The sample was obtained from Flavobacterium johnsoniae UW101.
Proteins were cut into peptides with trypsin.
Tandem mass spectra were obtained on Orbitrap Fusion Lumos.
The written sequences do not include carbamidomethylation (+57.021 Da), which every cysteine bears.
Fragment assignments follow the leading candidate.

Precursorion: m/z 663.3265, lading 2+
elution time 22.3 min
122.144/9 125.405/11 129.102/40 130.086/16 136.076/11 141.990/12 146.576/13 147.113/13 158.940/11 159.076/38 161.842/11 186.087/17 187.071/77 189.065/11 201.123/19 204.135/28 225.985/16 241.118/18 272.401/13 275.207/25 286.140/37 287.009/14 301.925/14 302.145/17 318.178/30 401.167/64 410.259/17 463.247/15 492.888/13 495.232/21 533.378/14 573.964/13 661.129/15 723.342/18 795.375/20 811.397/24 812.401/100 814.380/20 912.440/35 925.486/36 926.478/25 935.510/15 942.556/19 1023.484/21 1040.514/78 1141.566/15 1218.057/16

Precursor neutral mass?
1324.638 Da; that is (m/z − 1.00728) times 2.

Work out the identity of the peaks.
147.113 y1+ +K; 204.135 y2+ +G; 318.178 y3+ +N; 812.401 y8+; 925.486 y9+ +I; 463.247 y9++; 1040.514 y10+ +D; 187.071 b2+ +N[+0.9840]A; 286.140 b3+ +V; 401.167 b4+ +D; 129.102 y1-H2O+; 130.086 y1-NH3+; 795.375 y8-NH3+; 1023.484 y10-NH3+; 159.076 a2+

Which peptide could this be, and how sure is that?
N[+0.9840]AVDIGSNHVNGK
Estimated confidence: 98%

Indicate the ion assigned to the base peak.
Ion: y8+. m/z: 812.401. Corresponds to the last 8 residues (GSNHVNGK), charge 1+.